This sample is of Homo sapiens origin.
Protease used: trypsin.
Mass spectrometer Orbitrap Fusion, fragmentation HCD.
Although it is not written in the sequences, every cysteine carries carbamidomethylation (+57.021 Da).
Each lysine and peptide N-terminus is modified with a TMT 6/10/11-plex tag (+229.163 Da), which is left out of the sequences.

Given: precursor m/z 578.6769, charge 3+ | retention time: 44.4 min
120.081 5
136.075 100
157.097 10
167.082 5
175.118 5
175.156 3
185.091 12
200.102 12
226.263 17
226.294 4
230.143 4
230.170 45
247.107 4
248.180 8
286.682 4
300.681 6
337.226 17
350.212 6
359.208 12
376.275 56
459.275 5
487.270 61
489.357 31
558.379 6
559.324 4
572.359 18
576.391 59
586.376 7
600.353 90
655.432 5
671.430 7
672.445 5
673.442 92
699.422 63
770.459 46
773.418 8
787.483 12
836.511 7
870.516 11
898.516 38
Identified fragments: 136.075 = imm(Y); 157.097 = int. PS-CO; 167.082 = int. PS-H2O; 185.091 = int. PS; 200.102 = int. AQ; 230.170 = tag ion; 337.226 = y4++; 359.208 = b1+; 376.275 = y1+; 459.275 = a2+; 487.270 = b2+; 489.357 = y2+; 558.379 = y3-H2O+; 559.324 = y8-NH3++; 572.359 = a3+; 576.391 = y3+; 600.353 = b3+; 655.432 = y4-H2O+; 671.430 = a4+; 673.442 = y4+; 699.422 = b4+; 770.459 = b5+; 836.511 = y5+; 870.516 = a6+; 898.516 = b6+
Candidate: EQIVAQYPSLK
Match probability: 0.99
Chemical formula: C74[13C]8H134N16[15N]2O22; Calculated mass: 1733.0129 Da; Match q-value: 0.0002; Source protein: Serine protease FAM111A (FAM111A, Q96PZ2); Location: 294-304; Neutral mass: 1733.009 Da; Residues whose order the peaks leave open: none